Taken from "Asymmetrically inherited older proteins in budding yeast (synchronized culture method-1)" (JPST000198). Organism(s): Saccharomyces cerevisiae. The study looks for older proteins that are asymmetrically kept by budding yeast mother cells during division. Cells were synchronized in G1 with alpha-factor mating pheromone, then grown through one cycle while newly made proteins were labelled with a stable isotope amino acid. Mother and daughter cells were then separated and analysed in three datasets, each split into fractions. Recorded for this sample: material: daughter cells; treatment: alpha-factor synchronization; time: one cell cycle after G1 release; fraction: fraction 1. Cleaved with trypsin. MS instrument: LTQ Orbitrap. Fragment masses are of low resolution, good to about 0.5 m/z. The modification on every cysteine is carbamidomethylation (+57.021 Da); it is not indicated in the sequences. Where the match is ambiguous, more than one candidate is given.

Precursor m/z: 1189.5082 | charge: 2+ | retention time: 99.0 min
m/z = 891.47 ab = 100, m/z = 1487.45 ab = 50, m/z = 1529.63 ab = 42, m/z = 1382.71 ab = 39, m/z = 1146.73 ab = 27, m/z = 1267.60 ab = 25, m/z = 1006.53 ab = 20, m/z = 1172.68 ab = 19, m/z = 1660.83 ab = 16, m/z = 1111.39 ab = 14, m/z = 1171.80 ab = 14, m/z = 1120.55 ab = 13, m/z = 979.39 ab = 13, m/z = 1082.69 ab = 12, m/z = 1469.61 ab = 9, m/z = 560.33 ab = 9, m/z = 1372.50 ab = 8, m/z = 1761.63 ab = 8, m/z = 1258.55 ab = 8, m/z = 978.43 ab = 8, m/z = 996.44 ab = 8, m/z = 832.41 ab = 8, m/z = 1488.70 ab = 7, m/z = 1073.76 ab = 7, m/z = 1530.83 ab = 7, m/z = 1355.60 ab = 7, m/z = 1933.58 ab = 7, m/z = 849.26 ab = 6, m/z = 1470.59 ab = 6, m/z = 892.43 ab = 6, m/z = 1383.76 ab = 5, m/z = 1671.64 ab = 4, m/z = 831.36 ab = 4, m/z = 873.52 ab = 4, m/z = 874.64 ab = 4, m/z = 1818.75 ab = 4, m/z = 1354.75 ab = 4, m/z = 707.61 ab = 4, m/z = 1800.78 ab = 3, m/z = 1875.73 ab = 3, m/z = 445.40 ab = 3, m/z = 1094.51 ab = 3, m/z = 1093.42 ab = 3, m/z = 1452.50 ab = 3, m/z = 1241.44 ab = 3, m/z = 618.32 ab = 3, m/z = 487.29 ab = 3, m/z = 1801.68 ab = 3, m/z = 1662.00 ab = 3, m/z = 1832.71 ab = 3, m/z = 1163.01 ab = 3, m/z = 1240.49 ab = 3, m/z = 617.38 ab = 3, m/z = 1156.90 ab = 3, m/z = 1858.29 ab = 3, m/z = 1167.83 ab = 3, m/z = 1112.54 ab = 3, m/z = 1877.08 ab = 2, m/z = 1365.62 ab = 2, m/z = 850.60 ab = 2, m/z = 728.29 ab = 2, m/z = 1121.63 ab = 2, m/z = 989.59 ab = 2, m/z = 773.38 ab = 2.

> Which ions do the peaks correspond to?
y4 = 445.40, y5 +D = 560.33, y8 +PSF = 891.47, y9 +D = 1006.53, y10 +N = 1120.55, y11 +F = 1267.60, y12 +D = 1382.71, y13 +F = 1529.63, y14 +M = 1660.83, y15 +T = 1761.63, y16 +N = 1875.73, y18(2+) +QC = 1082.69, b5 = 617.38, b7 +TM = 849.26, b8 +F = 996.44, b9 +D = 1111.39, b10 +F = 1258.55, b11 +N = 1372.50, b12 +D = 1487.45, b14 +PS = 1671.64, b15 +F = 1818.75, y8-H2O = 873.52, y9-NH3 = 989.59, y12-NH3 = 1365.62, b7-H2O = 831.36, b7-NH3 = 832.41, b8-H2O = 978.43, b8-NH3 = 979.39, b9-H2O = 1093.42, b9-NH3 = 1094.51, b10-H2O = 1240.49, b10-NH3 = 1241.44, b11-NH3 = 1355.60, b12-H2O = 1469.61, b15-H2O = 1800.78, y8 13C = 892.43, b9 13C = 1112.54, y10 13C = 1121.63, y12 13C = 1383.76, y13 13C = 1530.83, y14 13C = 1662.00

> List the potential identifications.
VDQCNTMFDFNDPSFDIQGK
Estimated probability: 0.99